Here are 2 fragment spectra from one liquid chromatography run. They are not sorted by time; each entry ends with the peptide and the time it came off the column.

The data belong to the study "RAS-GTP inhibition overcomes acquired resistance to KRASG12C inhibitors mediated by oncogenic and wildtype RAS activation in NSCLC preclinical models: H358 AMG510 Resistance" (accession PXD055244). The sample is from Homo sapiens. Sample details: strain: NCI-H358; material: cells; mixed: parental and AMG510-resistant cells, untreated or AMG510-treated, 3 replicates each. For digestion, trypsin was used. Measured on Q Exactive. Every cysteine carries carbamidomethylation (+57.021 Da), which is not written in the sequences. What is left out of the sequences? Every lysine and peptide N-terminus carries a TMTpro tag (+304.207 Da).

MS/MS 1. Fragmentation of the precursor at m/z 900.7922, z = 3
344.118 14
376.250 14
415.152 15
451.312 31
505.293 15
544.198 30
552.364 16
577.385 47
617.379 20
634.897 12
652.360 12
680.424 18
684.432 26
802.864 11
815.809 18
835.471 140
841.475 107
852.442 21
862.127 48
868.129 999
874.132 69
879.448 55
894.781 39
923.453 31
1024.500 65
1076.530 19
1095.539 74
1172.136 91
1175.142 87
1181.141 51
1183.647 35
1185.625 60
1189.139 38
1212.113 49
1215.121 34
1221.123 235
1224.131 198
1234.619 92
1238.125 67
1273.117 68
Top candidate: AEFAEY[Phospho]AS[Phospho]VDRNKK (very strong, 99%)
What each peak is:
ion	m/z
b1	376.25
b2	505.29
y4²⁺	577.39
y5²⁺	634.90
b3	652.36
y6²⁺	684.43
b5	852.44
precursor-H3PO4³⁺	868.13
precursor-H2O³⁺	894.78
b13-H3PO4²⁺	1076.53
Retention time: 55.4 min

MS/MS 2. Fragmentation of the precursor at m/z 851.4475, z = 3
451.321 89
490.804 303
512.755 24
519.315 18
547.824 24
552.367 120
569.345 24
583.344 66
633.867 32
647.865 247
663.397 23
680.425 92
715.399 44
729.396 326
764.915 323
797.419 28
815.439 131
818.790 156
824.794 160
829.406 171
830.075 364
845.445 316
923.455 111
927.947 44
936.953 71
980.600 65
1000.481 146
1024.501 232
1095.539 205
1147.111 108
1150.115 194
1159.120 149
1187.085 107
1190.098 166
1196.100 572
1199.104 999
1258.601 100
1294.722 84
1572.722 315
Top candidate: GKADGGAEYATY[Phospho]QTK (very strong, 99%)
What each peak is:
ion	m/z
y1	451.32
b4²⁺	490.80
y5²⁺	512.76
b5²⁺	519.32
b6²⁺	547.82
y2	552.37
b7²⁺	583.34
b8²⁺	647.87
y3-NH3	663.40
y3	680.43
b9²⁺	729.40
b10²⁺	764.92
b11²⁺	815.44
precursor-H3PO4³⁺	818.79
precursor-H2O³⁺	845.45
y4	923.46
b12-H2O²⁺	927.95
b12²⁺	936.95
b4	980.60
y5	1024.50
y6	1095.54
y7	1258.60
b8	1294.72
y11	1572.72
Retention time: 47.6 min